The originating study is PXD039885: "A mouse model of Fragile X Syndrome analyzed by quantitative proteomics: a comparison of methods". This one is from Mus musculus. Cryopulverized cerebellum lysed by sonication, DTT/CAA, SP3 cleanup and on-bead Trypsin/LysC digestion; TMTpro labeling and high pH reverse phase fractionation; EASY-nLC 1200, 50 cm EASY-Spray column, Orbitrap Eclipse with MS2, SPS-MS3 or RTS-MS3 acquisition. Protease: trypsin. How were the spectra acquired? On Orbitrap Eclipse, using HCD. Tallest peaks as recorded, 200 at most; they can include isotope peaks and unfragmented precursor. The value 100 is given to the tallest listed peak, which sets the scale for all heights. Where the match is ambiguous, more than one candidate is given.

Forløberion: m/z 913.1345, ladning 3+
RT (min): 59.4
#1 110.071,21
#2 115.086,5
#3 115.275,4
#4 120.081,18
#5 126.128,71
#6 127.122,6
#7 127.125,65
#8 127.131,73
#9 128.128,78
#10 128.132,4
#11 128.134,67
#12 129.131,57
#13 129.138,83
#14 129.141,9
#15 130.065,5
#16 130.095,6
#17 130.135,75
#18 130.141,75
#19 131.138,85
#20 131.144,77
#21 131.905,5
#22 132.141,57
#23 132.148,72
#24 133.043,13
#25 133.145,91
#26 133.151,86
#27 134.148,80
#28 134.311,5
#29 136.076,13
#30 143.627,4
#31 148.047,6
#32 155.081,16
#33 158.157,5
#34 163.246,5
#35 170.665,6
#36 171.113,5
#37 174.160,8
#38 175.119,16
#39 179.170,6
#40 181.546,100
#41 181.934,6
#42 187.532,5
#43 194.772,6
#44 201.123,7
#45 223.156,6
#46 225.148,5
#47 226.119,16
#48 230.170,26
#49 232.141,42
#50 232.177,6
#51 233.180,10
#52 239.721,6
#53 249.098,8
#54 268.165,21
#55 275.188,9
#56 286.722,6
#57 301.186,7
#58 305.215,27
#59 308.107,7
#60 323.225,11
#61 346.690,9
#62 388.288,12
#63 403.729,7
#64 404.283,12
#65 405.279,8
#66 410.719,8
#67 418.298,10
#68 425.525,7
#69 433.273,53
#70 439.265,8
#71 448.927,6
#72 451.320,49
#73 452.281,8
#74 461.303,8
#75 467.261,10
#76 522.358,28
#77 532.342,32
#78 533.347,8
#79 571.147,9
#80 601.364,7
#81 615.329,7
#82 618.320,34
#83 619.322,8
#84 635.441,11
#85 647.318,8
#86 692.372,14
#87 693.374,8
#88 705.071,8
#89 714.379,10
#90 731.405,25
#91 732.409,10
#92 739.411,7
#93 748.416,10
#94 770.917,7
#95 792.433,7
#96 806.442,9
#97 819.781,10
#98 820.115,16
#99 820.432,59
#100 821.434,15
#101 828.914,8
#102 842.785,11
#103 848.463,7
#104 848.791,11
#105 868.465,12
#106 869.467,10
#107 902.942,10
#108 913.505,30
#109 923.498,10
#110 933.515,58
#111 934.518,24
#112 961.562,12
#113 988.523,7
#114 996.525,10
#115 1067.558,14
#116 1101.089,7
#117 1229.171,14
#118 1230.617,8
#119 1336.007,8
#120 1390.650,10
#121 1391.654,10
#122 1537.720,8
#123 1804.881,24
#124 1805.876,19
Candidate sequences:
  [TMTpro]-QVC[Carbamidomethyl]QLPGLFC[Carbamidomethyl]YAQHIASIDGR (prob. 0.99)
Modified residues: a TMTpro tag on the N-terminus, carbamidomethylation on C3 and carbamidomethylation on C10
Theoretical neutral mass: 2736.3801 Da
Precursor mass error: +0.6 ppm
Intensity explained: 71%
Organism: Mus musculus
Precursor neutral mass: 2736.382 Da
Order not shown by the fragments: P6-L8, A16-D19
Peak annotations: 175.119 is y1, 232.141 is y2, 618.320 is y6, 731.405 is y7, 868.465 is y8, 996.525 is y9, 1067.558 is y10, 1230.617 is y11, 1390.650 is y12, 1537.720 is y13, 1804.881 is y16, 902.942 is y16++, 433.273 is b1, 532.342 is b2, 692.372 is b3, 820.432 is b4, 933.515 is b5, 714.379 is y7-NH3, 405.279 is a1, 792.433 is a4, 268.165 is int(LPG), 110.071 is imm. H, 120.081 is imm. F, 133.043 is imm. C(cam), 136.076 is imm. Y, 305.215 is cleaved tag, 126.128 is tag reporter, 127.122 is tag reporter, 127.125 is tag reporter, 127.131 is tag reporter, 128.128 is tag reporter, 128.132 is tag reporter, 128.134 is tag reporter, 129.131 is tag reporter, 129.138 is tag reporter, 129.141 is tag reporter, 130.135 is tag reporter, 130.141 is tag reporter, 131.138 is tag reporter, 131.144 is tag reporter, 132.141 is tag reporter, 132.148 is tag reporter, 133.145 is tag reporter, 133.151 is tag reporter, 134.148 is tag reporter, 533.347 is b2 iso1, 619.322 is y6 iso1, 693.374 is b3 iso1, 732.409 is y7 iso1, 821.434 is b4 iso1, 869.467 is y8 iso1, 934.518 is b5 iso1, 1391.654 is y12 iso1, 1805.876 is y16 iso1